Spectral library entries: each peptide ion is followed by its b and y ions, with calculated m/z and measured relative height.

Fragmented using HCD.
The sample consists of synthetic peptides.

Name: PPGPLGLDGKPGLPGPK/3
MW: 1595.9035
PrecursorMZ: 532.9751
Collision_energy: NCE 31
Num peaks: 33
147.113 4 y1
195.113 1 b2
244.166 6 y2
252.134 3 b3
301.187 2 y3
333.203 51 y7²⁺
349.187 1 b4
397.250 2 y8²⁺
398.240 25 y4
425.761 12 y9²⁺
462.271 11 b5
466.764 1 b10²⁺
483.274 2 y10²⁺
511.324 2 y5
515.290 4 b11²⁺
519.293 9 b6
539.816 1 y11²⁺
543.801 1 b12²⁺
568.345 12 y6
600.343 3 b13²⁺
624.869 2 y13²⁺
632.377 14 b7
665.398 100 y7
673.396 11 y14²⁺
677.380 6 b15²⁺
701.906 10 y15²⁺
747.404 36 b8
750.433 32 y16²⁺
804.425 10 b9
850.515 3 y9
932.520 9 b10
965.541 2 y10
1135.647 1 y12

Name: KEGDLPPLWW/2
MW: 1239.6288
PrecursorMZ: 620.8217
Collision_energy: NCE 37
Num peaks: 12
205.097 69 y1
258.145 6 b2
320.669 13 b6²⁺
369.195 6 b7²⁺
391.176 29 y2
430.193 16 b4
543.277 77 b5
640.330 27 b6
698.366 31 y5
737.383 63 b7
850.467 100 b8
1036.546 22 b9

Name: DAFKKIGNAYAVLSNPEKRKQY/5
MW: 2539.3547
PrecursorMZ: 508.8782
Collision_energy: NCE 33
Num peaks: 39
182.081 5 y1
187.071 17 b2
292.164 1 b8³⁺
310.140 3 y2
316.847 4 y7³⁺
334.140 8 b3
354.861 1 y8³⁺
361.719 4 y5²⁺
383.872 1 y9³⁺
421.567 4 y10³⁺
426.240 3 y6²⁺
437.743 2 b8²⁺
438.235 4 y3
454.589 1 y11³⁺
473.261 9 b9²⁺
474.767 99 y7²⁺
478.268 1 y12³⁺
493.605 1 b14³⁺
531.788 30 y8²⁺
554.793 8 b10²⁺
556.302 1 y14³⁺
575.304 100 y9²⁺
590.311 25 b11²⁺
594.336 5 y4
631.846 74 y10²⁺
639.846 9 b12²⁺
681.380 12 y11²⁺
696.388 1 b13²⁺
703.414 2 b6
716.899 6 y12²⁺
722.431 8 y5
760.435 3 b7
798.431 1 y13²⁺
851.473 3 y6
874.478 1 b8
948.526 13 y7
1062.569 1 y8
1149.601 1 y9
1179.616 1 b11

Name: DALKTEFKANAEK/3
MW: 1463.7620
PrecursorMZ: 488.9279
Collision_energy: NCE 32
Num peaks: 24
147.113 60 y1
187.071 51 b2
276.155 13 y2
300.155 13 b3
330.687 14 y6²⁺
347.193 12 y3
404.222 41 y7²⁺
428.250 3 b4
461.235 27 y4
502.774 5 b9²⁺
519.267 46 y9²⁺
529.298 9 b5
532.273 100 y5
559.796 4 b10²⁺
583.314 76 y10²⁺
639.856 47 y11²⁺
658.341 25 b6
659.836 4 b12²⁺
660.367 36 y6
675.375 4 y12²⁺
805.409 15 b7
807.436 24 y7
936.479 12 y8
1037.526 31 y9

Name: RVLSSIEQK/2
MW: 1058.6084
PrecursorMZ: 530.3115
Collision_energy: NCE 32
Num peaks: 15
147.113 28 y1
256.177 1 b2
275.171 17 y2
369.261 4 b3
393.229 2 b7²⁺
404.214 5 y3
456.293 4 b4
517.298 2 y4
543.325 31 b5
604.330 2 y5
656.409 48 b6
691.362 2 y6
785.452 100 b7
804.446 2 y7
913.510 27 b8

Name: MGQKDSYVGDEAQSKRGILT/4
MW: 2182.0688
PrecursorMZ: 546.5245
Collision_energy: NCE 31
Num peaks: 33
120.066 5 y1
189.069 2 b2
233.150 3 y2
280.628 1 b5²⁺
317.128 2 b3
324.145 1 b6²⁺
387.745 1 y7²⁺
405.676 2 b7²⁺
445.223 1 b4
451.775 1 y8²⁺
455.210 1 b8²⁺
458.584 2 y13³⁺
487.293 8 y9²⁺
542.247 1 b15³⁺
551.814 14 y10²⁺
559.356 2 y5
560.250 2 b5
609.328 9 y11²⁺
622.990 4 y17³⁺
637.839 100 y12²⁺
647.282 7 b6
665.676 1 y18³⁺
684.683 21 y19³⁺
687.373 30 y13²⁺
768.904 2 y14²⁺
774.483 5 y7
810.345 23 b7
869.934 4 y16²⁺
902.542 2 y8
909.413 1 b8
933.981 3 y17²⁺
973.579 1 y9
1274.670 1 y12

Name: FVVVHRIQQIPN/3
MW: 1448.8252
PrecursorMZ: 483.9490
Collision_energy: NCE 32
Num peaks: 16
133.061 13 y1
230.114 100 y2
247.144 46 b2
343.198 1 y3
346.213 21 b3
369.724 4 b6²⁺
426.266 2 b7²⁺
445.281 3 b4
490.295 36 b8²⁺
554.325 88 b9²⁺
582.340 2 b5
610.867 7 b10²⁺
738.441 5 b6
851.525 3 b7
979.584 10 b8
1107.642 10 b9

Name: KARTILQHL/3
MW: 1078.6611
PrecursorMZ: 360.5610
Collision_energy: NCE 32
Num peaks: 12
132.102 28 y1
229.148 3 b4²⁺
269.161 100 y2
285.690 3 b5²⁺
342.232 18 b6²⁺
397.219 5 y3
406.261 3 b7²⁺
457.288 4 b4
476.290 48 y8²⁺
510.303 14 y4
570.372 9 b5
811.515 17 b7

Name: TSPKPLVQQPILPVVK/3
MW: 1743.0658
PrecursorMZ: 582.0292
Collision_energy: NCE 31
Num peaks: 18
147.113 9 y1
173.128 6 y3²⁺
189.087 30 b2
246.181 4 y2
362.224 3 b7²⁺
383.265 34 y7²⁺
426.253 7 b8²⁺
442.302 34 y4
555.386 12 y5
624.372 6 b6
665.926 8 y12²⁺
668.471 6 y6
765.523 100 y7
778.500 16 y14²⁺
851.499 14 b8
893.582 6 y8
979.557 3 b9
1330.846 3 y12